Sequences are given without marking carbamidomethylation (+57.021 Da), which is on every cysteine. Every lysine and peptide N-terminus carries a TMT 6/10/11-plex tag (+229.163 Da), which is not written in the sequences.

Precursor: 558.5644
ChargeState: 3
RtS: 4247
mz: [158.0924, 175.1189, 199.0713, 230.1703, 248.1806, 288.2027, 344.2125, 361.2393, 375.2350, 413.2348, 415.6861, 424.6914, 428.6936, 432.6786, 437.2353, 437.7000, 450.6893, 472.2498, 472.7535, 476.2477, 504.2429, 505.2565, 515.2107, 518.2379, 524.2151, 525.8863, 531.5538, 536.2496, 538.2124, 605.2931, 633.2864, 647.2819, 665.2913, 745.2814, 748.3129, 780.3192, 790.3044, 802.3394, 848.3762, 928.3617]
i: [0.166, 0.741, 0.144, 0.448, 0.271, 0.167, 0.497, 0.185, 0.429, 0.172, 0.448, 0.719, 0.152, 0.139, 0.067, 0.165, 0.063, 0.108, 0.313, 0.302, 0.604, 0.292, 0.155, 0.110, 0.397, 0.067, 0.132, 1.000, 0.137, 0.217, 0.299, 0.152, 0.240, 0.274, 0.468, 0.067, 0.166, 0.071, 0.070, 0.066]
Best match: NCEDM[Oxidation]DECSIR
Reliability: 99%
Lower-ranked matches: none
PTMs: oxidation on M5
Molecular formula: C60[13C]4H105N18[15N]O27S3
Precursor mass error: +1.2 ppm
Matched intensity: 43%
Backbone bonds with an ion: 7 of 10
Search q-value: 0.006
Source protein: Fibrillin-1 (FBN1, P35555)
Position in protein: 569-579
Taxon: Homo sapiens
Ions assigned: y1+ = 175.1189, b2+ = 504.2429, b1+ = 344.2125, b4+ = 748.3129, tag ion = 230.1703, y3+ = 375.2350, a2+ = 476.2477, b3+ = 633.2864, a3+ = 605.2931, y2+ = 288.2027, y1-NH3+ = 158.0924, y5-NH3+ = 647.2819, y4-NH3+ = 518.2379

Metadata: The sample analysed here came from Homo sapiens. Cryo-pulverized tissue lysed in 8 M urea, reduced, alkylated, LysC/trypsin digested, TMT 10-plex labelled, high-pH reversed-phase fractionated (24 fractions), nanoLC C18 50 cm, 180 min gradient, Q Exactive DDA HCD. Sample details: material: lung tissue; clinical group: never-smoker lung adenocarcinoma without EGFR or ALK alteration; extract: tryptic peptides, high-pH reversed-phase fraction, global proteome; fraction: 10. The proteins had been digested by trypsin. Fragment spectra were generated by HCD and measured on Q Exactive.